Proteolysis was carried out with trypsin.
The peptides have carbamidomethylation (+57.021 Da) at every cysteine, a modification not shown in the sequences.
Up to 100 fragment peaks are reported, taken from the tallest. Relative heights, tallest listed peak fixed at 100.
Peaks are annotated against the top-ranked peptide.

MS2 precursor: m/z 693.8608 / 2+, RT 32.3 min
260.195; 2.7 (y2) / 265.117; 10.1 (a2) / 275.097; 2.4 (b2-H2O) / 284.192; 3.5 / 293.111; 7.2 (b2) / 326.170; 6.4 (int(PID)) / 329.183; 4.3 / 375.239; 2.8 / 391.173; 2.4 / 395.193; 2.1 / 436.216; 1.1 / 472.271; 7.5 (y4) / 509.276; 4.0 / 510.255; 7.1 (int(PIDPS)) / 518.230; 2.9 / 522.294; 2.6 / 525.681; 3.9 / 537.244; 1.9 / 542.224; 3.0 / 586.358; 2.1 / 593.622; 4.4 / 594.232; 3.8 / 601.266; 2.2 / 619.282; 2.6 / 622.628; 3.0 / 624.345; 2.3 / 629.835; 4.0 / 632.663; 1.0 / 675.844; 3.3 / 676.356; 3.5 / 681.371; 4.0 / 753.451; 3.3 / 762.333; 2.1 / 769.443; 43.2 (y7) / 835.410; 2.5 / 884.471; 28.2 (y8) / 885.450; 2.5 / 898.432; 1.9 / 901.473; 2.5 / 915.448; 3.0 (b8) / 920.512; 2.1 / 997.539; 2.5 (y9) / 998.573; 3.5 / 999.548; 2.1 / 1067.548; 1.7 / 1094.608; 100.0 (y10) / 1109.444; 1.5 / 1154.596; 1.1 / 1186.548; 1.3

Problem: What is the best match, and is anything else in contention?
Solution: EYPIDPSLPDIK [0.99]

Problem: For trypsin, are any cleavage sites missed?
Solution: There are none.

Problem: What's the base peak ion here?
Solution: The ion observed at m/z 1094.608 is y10. It represents the last 10 residues (PIDPSLPDIK), charge 1+.